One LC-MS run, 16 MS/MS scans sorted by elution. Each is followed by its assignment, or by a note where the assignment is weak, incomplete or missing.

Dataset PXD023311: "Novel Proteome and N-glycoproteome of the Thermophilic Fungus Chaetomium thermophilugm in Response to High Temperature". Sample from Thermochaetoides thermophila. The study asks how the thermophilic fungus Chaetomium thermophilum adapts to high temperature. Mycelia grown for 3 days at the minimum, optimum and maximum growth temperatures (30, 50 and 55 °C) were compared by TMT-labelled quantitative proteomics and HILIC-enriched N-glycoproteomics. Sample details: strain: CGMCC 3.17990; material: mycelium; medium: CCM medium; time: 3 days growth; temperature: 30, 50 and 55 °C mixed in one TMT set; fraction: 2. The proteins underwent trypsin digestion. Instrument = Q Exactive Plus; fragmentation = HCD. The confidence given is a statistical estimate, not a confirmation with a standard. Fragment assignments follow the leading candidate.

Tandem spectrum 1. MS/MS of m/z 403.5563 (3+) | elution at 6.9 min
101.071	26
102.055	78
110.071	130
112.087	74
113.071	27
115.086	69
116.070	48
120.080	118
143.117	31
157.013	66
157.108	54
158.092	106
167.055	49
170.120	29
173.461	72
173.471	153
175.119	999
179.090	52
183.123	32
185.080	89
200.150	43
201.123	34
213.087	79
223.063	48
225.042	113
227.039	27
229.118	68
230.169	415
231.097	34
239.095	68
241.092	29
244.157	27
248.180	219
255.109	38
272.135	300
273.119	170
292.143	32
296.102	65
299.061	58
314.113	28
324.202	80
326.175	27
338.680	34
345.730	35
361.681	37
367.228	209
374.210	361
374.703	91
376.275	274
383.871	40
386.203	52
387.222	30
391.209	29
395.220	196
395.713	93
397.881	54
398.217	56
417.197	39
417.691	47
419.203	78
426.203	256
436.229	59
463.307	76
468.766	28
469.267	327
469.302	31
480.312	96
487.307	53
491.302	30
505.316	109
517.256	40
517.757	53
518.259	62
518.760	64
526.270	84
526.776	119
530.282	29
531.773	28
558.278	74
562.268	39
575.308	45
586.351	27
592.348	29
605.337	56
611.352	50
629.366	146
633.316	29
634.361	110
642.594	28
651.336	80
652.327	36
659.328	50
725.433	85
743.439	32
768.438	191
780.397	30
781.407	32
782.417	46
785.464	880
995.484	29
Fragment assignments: none made
Ranked matches: none found
Observed mass: 1207.647 Da

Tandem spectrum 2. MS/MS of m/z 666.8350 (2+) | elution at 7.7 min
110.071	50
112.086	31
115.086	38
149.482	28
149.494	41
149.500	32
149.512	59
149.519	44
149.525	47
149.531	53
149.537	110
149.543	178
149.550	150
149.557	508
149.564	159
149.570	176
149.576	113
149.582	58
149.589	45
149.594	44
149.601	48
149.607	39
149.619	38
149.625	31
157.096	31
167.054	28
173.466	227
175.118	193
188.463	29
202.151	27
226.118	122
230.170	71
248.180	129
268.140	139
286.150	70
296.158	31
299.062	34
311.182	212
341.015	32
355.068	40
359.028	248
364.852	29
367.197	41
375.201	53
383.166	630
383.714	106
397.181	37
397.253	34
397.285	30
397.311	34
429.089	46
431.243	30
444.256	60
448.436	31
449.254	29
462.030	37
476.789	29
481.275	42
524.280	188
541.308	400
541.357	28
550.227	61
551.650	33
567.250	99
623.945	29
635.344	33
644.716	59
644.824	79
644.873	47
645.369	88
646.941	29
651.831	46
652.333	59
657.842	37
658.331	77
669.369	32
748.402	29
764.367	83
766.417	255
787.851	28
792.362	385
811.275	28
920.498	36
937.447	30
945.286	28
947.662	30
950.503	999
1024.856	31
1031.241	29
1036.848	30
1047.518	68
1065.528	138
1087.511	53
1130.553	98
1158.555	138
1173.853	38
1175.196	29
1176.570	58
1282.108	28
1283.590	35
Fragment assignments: none made
Ranked matches: none found
Observed mass: 1331.655 Da

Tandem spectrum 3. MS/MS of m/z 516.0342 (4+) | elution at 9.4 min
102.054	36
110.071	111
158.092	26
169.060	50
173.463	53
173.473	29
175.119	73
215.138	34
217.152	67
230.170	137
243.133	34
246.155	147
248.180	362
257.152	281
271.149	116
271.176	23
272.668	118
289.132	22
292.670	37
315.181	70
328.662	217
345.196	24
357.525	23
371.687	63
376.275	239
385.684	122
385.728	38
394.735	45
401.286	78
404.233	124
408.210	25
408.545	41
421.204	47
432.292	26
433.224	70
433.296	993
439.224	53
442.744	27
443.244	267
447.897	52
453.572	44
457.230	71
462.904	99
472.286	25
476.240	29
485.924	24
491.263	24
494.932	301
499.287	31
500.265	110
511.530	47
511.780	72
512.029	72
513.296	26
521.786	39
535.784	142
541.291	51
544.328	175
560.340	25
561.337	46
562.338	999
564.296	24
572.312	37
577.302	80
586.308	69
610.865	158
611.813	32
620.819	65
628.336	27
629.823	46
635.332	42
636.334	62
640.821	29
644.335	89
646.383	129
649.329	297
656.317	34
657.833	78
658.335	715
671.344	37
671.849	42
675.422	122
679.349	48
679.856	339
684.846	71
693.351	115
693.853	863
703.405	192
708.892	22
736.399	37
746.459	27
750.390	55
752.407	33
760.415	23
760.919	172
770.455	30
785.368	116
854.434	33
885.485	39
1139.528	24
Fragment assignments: none made
Ranked matches: not identified
Observed mass: 2060.108 Da

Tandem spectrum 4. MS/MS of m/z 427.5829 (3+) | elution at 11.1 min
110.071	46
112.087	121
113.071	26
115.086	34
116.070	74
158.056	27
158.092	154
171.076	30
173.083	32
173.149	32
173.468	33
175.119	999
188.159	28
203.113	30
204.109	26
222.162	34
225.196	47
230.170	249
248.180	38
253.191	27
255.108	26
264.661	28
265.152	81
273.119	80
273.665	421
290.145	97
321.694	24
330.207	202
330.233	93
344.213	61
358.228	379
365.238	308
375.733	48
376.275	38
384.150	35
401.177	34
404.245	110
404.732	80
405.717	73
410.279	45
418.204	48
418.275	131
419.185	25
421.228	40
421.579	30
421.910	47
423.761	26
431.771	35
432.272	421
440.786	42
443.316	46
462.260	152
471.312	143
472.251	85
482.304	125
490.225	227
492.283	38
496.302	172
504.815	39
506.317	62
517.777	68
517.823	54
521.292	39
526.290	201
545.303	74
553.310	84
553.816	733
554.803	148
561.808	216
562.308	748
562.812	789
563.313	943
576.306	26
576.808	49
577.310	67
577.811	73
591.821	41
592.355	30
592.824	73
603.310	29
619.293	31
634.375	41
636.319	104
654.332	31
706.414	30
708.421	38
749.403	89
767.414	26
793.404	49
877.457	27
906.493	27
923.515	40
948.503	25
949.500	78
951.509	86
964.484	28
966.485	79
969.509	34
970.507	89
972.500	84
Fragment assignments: 175.119 -> y1 | 290.145 -> y2 | 405.717 -> y6++ | 923.515 -> y7 | 462.260 -> y7++ | 358.228 -> b1 | 471.312 -> b2 | 496.302 -> b6++ | 553.816 -> b7++ | 158.092 -> y1-NH3 | 273.119 -> y2-NH3 | 793.404 -> y6-NH3 | 906.493 -> y7-NH3 | 545.303 -> b7-NH3++ | 330.233 -> a1 | 443.316 -> a2 | 421.579 -> precursor-H2O+++ | 421.910 -> precursor-NH3+++ | 521.292 -> internal QHRV | 110.071 -> H immonium | 112.087 -> R-NH3 immonium | 230.170 -> cleaved tag
Ranked matches:
1. [TMT6plex]-QIQHRVDR, very weak
Observed mass: 1279.727 Da

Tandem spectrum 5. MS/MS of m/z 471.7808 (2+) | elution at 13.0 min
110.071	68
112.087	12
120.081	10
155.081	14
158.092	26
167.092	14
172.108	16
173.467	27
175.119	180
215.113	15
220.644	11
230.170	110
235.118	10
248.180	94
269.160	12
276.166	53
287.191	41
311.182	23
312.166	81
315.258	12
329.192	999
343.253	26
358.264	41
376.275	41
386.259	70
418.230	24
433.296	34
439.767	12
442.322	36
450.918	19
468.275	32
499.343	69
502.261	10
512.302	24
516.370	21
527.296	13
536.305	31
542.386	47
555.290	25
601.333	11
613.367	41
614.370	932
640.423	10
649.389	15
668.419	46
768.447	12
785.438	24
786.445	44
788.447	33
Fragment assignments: 175.119 -> y1 | 329.192 -> y3 | 287.191 -> b1 | 386.259 -> b2 | 499.343 -> b3 | 614.370 -> b4 | 768.447 -> b6 | 158.092 -> y1-NH3 | 215.113 -> y2-NH3 | 311.182 -> y3-H2O | 312.166 -> y3-NH3 | 358.264 -> a2 | 155.081 -> internal PG | 112.087 -> R-NH3 immonium | 230.170 -> cleaved tag
Ranked matches:
1. [TMT6plex]-GVLDPGR, weak
Observed mass: 941.547 Da

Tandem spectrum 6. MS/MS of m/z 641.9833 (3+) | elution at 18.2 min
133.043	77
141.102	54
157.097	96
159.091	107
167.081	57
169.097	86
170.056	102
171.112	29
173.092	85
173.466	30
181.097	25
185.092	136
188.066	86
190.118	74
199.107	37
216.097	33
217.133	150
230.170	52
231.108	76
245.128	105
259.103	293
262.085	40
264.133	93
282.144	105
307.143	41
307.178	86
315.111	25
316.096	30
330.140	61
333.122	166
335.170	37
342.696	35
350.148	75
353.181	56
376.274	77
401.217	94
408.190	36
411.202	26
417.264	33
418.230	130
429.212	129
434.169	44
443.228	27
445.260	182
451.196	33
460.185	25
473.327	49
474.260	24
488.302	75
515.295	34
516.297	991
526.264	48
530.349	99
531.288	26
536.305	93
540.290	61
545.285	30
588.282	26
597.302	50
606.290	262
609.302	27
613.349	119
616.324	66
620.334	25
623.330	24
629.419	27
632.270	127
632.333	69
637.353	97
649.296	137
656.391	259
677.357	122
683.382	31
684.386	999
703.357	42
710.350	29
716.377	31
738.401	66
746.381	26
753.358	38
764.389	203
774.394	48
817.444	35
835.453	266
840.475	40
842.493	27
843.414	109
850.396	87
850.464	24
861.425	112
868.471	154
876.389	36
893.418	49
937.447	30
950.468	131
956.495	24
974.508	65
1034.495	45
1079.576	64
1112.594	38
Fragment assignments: none made
Ranked matches: unassigned
Observed mass: 1922.928 Da

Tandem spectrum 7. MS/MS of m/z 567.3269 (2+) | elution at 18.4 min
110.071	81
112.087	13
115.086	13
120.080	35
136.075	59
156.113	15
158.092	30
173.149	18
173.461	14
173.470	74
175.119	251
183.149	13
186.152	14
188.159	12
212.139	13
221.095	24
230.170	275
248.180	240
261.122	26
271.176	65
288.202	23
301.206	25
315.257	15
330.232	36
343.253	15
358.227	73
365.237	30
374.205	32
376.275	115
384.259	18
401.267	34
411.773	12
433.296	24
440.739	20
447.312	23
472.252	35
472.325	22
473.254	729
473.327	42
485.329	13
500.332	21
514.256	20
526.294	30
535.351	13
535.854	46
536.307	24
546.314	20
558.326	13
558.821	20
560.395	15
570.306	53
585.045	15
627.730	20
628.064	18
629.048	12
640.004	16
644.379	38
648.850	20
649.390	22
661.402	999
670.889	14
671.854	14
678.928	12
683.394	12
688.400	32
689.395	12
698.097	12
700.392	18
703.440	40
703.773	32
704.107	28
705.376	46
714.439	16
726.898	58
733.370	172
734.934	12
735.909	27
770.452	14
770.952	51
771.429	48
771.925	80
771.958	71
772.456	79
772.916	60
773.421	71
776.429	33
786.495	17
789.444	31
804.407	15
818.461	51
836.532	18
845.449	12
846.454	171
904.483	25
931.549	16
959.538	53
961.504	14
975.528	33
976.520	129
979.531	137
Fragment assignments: 175.119 -> y1 | 288.202 -> y2 | 661.402 -> y5 | 776.429 -> y6 | 358.227 -> b1 | 473.254 -> b2 | 570.306 -> b3 | 733.370 -> b4 | 846.454 -> b5 | 959.538 -> b6 | 158.092 -> y1-NH3 | 271.176 -> y2-NH3 | 384.259 -> y3-NH3 | 644.379 -> y5-NH3 | 330.232 -> a1 | 705.376 -> a4 | 818.461 -> a5 | 931.549 -> a6 | 558.326 -> precursor-H2O++ | 261.122 -> internal PY | 374.205 -> internal PYL | 112.087 -> R-NH3 immonium | 136.075 -> Y immonium | 230.170 -> cleaved tag
Ranked matches:
1. [TMT6plex]-QDPYLLR, strong
Protein: Putative phosphatidylinositol 4,5-bisphosphate protein (CTHT_0048290, G0SAZ0)
Observed mass: 1132.639 Da
Residues the ladder does not order: none

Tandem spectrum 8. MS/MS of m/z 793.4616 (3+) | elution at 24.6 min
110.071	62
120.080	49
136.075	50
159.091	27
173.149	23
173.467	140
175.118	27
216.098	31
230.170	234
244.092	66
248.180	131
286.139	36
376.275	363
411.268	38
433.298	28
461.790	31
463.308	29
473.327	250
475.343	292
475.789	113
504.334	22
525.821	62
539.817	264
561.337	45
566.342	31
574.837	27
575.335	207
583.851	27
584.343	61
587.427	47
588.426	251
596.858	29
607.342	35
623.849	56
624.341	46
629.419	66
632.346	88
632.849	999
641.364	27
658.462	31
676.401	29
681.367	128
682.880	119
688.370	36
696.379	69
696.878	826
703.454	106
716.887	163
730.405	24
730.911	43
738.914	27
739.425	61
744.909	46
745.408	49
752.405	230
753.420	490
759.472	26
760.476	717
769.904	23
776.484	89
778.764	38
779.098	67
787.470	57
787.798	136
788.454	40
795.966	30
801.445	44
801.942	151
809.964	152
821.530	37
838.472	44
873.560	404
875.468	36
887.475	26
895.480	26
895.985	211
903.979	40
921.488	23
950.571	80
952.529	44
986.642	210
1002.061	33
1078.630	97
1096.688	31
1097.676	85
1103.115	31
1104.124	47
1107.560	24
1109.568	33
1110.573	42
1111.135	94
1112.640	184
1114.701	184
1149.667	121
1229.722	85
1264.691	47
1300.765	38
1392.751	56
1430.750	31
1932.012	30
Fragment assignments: 376.275 -> y1 | 473.327 -> y2 | 629.419 -> y4 | 776.484 -> y5 | 624.341 -> y10++ | 745.408 -> y12++ | 566.342 -> b7++ | 623.849 -> b8++ | 681.367 -> b9++ | 716.887 -> b10++ | 752.405 -> b11++ | 801.942 -> b12++ | 875.468 -> b13++ | 903.979 -> b14++ | 895.480 -> b14-NH3++ | 120.080 -> F immonium | 230.170 -> cleaved tag
Ranked matches:
1. [TMT6plex]-TK[TMT6plex]GGSLEDDAAVFGVPK[TMT6plex], moderate
Observed mass: 2377.363 Da

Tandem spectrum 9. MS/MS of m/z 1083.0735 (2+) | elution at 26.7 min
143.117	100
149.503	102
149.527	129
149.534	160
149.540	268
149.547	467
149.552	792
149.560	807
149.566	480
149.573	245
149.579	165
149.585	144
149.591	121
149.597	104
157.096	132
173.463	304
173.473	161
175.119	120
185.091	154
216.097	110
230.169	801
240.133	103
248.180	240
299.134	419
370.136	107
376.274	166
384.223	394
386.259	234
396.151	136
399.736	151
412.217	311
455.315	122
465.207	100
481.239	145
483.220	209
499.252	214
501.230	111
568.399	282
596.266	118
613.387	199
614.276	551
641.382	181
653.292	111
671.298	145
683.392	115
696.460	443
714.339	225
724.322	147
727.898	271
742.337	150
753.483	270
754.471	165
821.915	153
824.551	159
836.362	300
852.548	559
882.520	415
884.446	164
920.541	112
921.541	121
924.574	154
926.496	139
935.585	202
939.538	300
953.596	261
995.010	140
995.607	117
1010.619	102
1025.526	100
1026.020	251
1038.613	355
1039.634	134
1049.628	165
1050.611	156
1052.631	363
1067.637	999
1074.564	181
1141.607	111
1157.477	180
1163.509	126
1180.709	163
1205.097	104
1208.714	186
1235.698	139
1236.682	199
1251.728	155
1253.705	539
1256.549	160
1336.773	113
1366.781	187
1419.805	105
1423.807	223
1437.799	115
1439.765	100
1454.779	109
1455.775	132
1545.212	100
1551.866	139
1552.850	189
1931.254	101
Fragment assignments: none made
Ranked matches: not identified
Observed mass: 2164.132 Da

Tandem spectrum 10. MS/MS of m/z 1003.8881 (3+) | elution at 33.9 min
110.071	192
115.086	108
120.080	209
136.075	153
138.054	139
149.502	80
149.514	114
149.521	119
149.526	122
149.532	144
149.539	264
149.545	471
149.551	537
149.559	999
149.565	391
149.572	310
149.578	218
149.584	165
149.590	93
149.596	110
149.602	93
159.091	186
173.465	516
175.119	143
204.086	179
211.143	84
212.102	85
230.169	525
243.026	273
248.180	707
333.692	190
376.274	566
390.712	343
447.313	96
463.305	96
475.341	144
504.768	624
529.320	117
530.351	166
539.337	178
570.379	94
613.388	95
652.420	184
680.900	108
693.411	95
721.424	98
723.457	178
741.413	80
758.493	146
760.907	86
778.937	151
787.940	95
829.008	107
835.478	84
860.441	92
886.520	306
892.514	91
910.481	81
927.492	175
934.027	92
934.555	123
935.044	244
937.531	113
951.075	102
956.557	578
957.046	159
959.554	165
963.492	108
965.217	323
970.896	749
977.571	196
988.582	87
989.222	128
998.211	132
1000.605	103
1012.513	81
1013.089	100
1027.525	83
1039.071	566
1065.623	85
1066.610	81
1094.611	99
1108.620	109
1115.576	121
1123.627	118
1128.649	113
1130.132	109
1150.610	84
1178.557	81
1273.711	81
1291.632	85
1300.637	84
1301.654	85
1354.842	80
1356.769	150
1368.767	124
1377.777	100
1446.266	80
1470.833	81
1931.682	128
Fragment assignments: none made
Ranked matches: unassigned
Observed mass: 3008.642 Da

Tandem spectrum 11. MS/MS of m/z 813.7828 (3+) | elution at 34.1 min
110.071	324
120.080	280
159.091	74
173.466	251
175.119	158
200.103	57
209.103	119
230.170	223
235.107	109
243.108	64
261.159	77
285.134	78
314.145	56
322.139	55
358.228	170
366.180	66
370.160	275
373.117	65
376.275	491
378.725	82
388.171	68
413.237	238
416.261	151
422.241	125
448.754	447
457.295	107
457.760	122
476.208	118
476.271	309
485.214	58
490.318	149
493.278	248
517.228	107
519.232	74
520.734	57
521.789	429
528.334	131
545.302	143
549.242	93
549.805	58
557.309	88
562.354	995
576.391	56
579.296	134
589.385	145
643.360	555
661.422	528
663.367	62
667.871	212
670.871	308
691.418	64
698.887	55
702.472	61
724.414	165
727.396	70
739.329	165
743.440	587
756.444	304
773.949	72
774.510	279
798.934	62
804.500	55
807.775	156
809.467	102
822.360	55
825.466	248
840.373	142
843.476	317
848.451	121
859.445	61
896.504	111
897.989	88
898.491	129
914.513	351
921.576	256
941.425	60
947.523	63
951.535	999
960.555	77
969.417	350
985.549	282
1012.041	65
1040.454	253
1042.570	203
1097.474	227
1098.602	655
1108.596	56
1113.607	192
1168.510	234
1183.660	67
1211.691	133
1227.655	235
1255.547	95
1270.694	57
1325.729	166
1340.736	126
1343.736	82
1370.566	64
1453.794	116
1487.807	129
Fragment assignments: 175.119 -> y1 | 416.261 -> y3 | 545.302 -> y4 | 743.440 -> y6 | 951.535 -> y8 | 476.271 -> y8++ | 1098.602 -> y9 | 549.805 -> y9++ | 1211.691 -> y10 | 1325.729 -> y11 | 663.367 -> y11++ | 698.887 -> y12++ | 1453.794 -> y13 | 727.396 -> y13++ | 898.491 -> y17++ | 358.228 -> b1 | 457.295 -> b2 | 528.334 -> b3 | 643.360 -> b4 | 756.444 -> b5 | 843.476 -> b6 | 914.513 -> b7 | 985.549 -> b8 | 1042.570 -> b9 | 1113.607 -> b10 | 1227.655 -> b11 | 1340.736 -> b12 | 1487.807 -> b13 | 848.451 -> b15++ | 897.989 -> b16++ | 947.523 -> b17++ | 1012.041 -> b18++ | 825.466 -> b6-H2O | 896.504 -> b7-H2O | 807.775 -> precursor-NH3+++ | 200.103 -> internal AAG | 209.103 -> internal HA | 243.108 -> internal GAN | 261.159 -> internal LF | 285.134 -> internal FH | 314.145 -> internal AGAN | 110.071 -> H immonium | 120.080 -> F immonium | 230.170 -> cleaved tag
Ranked matches:
1. [TMT6plex]-QVADLSAAGANLFHAVVELQR isolated at M+1, strong
Observed mass: 2438.327 Da (M+1 peak)
Residues the ladder does not order: H14-A15, L19-Q20

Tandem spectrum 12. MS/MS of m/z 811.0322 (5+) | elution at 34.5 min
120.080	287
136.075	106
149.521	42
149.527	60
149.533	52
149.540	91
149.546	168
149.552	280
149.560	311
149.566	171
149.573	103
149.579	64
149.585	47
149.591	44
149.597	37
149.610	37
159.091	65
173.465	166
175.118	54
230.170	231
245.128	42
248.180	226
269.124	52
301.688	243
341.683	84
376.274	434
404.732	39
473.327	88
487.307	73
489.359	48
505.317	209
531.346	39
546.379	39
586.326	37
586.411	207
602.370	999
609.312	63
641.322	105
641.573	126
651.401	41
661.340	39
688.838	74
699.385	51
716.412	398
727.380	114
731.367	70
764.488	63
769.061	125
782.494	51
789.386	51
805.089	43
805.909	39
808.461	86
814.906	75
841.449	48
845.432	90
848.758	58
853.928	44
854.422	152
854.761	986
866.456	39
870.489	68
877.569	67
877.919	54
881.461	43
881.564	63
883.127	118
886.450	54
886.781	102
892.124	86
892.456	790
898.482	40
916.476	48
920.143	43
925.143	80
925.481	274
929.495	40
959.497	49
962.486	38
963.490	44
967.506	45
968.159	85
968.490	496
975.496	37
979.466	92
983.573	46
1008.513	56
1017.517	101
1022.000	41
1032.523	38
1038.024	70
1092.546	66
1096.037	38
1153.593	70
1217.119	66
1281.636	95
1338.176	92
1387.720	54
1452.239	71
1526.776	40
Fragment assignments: none made
Ranked matches: no confident match
Observed mass: 4050.125 Da

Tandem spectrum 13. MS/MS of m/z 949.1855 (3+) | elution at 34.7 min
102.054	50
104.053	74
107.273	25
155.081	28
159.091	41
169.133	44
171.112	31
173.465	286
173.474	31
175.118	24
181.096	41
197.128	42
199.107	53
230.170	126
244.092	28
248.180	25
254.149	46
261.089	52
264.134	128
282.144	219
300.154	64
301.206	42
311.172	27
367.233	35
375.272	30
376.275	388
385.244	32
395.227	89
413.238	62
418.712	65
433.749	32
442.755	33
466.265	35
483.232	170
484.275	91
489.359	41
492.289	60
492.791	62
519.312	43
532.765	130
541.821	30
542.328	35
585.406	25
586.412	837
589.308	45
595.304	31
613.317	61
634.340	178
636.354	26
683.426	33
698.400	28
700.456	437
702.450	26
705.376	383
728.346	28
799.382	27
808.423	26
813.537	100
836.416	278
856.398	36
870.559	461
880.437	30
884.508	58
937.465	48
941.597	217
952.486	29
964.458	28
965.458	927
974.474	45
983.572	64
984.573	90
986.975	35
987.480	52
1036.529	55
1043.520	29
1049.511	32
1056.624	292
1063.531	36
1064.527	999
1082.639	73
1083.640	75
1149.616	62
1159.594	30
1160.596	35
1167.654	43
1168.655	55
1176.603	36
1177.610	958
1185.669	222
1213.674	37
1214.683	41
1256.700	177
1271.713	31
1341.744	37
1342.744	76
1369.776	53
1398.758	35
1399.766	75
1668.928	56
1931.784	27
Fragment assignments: none made
Ranked matches: no reliable match
Observed mass: 2844.535 Da

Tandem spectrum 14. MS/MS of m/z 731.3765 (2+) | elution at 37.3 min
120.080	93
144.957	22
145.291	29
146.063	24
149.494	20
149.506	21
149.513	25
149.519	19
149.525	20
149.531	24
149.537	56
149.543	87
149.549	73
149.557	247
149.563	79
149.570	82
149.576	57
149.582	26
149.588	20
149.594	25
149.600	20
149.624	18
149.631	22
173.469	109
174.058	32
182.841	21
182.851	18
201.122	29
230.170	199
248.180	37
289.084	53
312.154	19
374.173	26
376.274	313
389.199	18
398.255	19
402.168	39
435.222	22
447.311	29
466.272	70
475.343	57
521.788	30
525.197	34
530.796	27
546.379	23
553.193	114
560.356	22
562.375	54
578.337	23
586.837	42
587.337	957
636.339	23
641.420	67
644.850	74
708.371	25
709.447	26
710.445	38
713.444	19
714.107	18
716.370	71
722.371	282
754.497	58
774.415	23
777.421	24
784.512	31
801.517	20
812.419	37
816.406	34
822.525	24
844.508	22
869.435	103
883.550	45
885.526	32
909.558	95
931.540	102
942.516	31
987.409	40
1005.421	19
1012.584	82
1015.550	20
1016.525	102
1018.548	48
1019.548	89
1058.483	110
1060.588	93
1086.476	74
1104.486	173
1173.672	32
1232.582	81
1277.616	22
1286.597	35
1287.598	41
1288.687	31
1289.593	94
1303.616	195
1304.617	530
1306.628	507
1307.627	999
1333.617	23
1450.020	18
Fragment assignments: none made
Ranked matches: unidentified
Observed mass: 1460.738 Da

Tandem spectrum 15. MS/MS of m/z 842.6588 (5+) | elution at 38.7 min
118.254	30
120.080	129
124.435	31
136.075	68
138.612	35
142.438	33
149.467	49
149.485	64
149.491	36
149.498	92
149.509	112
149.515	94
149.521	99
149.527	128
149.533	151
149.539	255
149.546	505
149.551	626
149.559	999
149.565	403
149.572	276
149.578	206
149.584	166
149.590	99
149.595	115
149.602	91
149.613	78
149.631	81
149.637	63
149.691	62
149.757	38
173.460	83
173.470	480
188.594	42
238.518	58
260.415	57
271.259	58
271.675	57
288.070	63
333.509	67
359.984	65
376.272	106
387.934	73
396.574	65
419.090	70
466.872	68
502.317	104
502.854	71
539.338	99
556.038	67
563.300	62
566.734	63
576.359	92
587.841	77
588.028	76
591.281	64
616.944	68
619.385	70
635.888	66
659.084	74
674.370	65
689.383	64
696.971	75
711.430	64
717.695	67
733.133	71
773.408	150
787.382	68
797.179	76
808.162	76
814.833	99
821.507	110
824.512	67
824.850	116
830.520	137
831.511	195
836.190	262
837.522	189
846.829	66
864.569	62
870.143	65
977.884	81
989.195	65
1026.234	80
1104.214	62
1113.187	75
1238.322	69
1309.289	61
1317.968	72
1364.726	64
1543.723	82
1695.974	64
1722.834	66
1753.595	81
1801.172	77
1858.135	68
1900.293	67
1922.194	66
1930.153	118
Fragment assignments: none made
Ranked matches: not identified
Observed mass: 4208.258 Da

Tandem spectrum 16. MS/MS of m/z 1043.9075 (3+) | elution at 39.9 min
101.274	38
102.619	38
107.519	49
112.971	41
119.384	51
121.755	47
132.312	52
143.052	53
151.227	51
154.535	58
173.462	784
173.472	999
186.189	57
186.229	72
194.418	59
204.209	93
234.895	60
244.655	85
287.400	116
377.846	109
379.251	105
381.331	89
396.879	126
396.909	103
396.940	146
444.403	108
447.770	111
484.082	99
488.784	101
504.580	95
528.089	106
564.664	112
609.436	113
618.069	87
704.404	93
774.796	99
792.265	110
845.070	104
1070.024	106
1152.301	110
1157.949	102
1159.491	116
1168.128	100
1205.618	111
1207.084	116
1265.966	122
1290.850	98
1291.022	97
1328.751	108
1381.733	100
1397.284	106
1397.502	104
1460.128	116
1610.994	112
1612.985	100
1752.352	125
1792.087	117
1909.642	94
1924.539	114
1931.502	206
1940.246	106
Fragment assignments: none made
Ranked matches: no reliable match
Observed mass: 3128.701 Da